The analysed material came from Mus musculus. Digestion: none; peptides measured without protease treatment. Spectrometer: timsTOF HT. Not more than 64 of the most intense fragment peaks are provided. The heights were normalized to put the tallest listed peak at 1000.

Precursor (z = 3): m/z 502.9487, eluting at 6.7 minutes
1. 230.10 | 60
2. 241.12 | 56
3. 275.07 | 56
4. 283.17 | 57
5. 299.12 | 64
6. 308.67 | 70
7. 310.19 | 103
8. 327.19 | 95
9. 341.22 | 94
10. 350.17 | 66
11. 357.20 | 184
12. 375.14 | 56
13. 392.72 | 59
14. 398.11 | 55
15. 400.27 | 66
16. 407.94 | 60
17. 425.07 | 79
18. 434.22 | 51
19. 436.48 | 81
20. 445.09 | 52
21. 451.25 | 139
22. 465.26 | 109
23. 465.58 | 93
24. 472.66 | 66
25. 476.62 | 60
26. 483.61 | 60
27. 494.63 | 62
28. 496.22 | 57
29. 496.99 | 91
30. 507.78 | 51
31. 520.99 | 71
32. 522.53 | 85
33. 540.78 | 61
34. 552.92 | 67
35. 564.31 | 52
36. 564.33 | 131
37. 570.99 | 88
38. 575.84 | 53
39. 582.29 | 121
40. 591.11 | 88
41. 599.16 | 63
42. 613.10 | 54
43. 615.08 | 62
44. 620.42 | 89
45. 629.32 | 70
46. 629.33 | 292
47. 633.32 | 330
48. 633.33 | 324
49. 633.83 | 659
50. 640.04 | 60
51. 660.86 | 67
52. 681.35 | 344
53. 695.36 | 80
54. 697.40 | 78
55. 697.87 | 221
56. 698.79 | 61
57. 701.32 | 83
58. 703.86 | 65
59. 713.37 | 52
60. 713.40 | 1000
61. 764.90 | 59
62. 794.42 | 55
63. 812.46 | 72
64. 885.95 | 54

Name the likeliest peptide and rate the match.
IKGAGHMVPTDKPR
Certainty: 99%

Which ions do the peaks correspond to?
m/z 400.27: y3
m/z 308.67: y5^2+
m/z 713.40: y6
m/z 357.20: y6^2+
m/z 812.46: y7
m/z 540.78: y9^2+
m/z 633.32: y12^2+
m/z 564.33: b6
m/z 695.36: b7
m/z 794.42: b8

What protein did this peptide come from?
Lysosomal protective protein (Ctsa, P16675), residues 446 to 459.

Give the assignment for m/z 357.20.
The identity of the m/z 357.20 peak is y6^2+: the last 6 residues (PTDKPR), charge 2+.